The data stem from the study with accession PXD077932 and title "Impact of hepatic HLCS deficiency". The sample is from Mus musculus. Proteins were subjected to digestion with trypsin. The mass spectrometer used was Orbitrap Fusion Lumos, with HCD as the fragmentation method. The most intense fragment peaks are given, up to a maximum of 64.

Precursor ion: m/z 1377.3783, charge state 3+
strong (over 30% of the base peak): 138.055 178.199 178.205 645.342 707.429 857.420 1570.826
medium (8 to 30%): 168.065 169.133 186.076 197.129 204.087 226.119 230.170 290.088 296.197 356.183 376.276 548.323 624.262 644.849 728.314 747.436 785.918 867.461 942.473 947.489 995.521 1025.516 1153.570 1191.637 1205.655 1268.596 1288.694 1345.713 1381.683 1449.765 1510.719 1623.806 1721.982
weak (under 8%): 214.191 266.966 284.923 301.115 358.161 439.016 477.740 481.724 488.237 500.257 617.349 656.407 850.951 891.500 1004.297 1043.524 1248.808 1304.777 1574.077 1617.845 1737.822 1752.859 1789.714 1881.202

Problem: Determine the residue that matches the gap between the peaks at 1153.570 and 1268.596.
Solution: Difference 115.026, in line with aspartate (D) (residue mass 115.027).

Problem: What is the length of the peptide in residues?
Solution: 34 residues.

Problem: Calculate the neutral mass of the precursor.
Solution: The value is 4129.113 Da, the product of (m/z − 1.00728) and 3.

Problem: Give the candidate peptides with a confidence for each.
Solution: {"(+229.16)-GQTEPDPAQDIELELDGQPVVVPQGPPVQC(+57.02)PSFK(+229.16)": "99%"}

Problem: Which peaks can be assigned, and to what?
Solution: 169.133 (int PV-CO), 197.129 (int PV), 226.119 (int QP), 230.170 (whole tag), 296.197 (int PVV), 301.115 (int DGQ), 358.161 (int DIE), 376.276 (y1), 617.349 (a4), 624.262 (int PDPAQD), 644.849 (y9++), 645.342 (b4), 707.429 (y4), 785.918 (y12++), 857.420 (b6), 867.461 (y5), 995.521 (y6), 1025.516 (b8), 1153.570 (b9), 1191.637 (y8), 1268.596 (b10), 1288.694 (y9), 1345.713 (y10), 1381.683 (b11), 1510.719 (b12), 1570.826 (y12), 1623.806 (b13), 1752.859 (b14)

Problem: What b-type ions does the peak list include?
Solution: b4, b6, b8, b9, b10, b11, b12, b13 and b14.

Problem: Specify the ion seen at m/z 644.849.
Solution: m/z 644.849 corresponds to y9++, i.e. the last 9 residues (PPVQCPSFK), charge 2+.